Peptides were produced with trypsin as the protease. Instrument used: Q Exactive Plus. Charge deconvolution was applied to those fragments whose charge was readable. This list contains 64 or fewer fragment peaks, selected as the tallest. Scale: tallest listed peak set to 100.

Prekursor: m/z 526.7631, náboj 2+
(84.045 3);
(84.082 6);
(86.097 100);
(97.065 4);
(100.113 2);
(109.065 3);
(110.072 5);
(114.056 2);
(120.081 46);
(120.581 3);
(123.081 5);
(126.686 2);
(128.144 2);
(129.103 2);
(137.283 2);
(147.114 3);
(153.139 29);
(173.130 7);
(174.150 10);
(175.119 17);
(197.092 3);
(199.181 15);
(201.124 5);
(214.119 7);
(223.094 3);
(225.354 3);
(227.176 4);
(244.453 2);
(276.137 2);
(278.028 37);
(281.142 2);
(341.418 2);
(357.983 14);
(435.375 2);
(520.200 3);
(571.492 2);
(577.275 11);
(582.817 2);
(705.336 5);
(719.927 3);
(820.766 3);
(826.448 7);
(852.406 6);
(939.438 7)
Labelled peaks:
y1 +R 175.119
y4 +C(cam)LE 577.275
y5 +Q 705.336
y6 +F 852.406
y7 +S 939.438
b2 +LS 201.124
a2 173.130
internal FQ 276.137
immonium E-H2O 84.045
immonium L/I 86.097
immonium F 120.081
Candidate: LSFQC(cam)LER
Conf.: 0.98
Modified residues: carbamidomethylation on C5
Chemical formula: C45H73N13O14S
Theoretical neutral mass: 1051.5121 Da
Explained intensity: 52%
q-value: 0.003
Neutral mass: 1051.512 Da